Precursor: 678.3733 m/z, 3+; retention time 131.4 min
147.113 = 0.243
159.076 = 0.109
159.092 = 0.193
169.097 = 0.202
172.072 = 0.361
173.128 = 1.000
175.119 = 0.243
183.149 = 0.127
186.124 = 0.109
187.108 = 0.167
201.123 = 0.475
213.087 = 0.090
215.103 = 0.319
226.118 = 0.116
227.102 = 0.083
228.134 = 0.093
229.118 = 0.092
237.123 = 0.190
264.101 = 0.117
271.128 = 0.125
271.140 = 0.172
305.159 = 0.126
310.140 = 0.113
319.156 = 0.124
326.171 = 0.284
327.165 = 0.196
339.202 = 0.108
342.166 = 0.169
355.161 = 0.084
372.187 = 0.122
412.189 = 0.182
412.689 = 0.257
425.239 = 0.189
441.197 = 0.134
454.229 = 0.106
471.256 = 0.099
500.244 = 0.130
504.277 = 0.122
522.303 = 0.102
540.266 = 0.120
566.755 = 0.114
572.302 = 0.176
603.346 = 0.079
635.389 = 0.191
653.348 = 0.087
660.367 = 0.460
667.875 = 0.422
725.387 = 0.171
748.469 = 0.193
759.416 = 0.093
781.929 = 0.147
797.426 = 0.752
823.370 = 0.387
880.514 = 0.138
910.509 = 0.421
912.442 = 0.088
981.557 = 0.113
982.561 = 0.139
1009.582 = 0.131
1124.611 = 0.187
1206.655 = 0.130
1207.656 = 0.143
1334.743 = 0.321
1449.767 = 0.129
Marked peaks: y_1 +R = 175.12 | y_4 +SLE = 504.28 | y_5 +V = 603.35 | y_6 +G = 660.37 | y_7 +H = 797.43 | y_8 +I = 910.51 | y_9 +V = 1009.58 | y_10 +D = 1124.61 | y_12 +PL = 1334.74 | y_12(2+) = 667.88 | y_13 +D = 1449.77 | y_13(2+) = 725.39 | y_14(2+) +I = 781.93 | b_2 +SL = 201.12 | b_4 +GN = 372.19 | b_5 +V = 471.26 | b_4-17 = 355.16 | b_5-17 = 454.23 | a_2 = 173.13 | internal VS-18 = 169.10 | internal GN = 172.07 | internal VS = 187.11 | internal DP = 213.09 | internal DV = 215.10 | internal ID = 229.12 | internal GNV = 271.14 | internal IDP = 326.17 | internal VIDP = 425.24 | internal DPLD = 441.20
Candidate: SLGNVIDPLDVIHGVSLER (confident)
Error: +1.4 ppm
Intensity explained: 59%
Bonds covered: 13 of 18
Organism: Dicentrarchus labrax

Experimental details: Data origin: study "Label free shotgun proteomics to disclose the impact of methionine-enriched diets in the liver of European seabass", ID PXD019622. This one is from Dicentrarchus labrax. Enzymatic digestion was performed using trypsin. The instrument used was Q Exactive.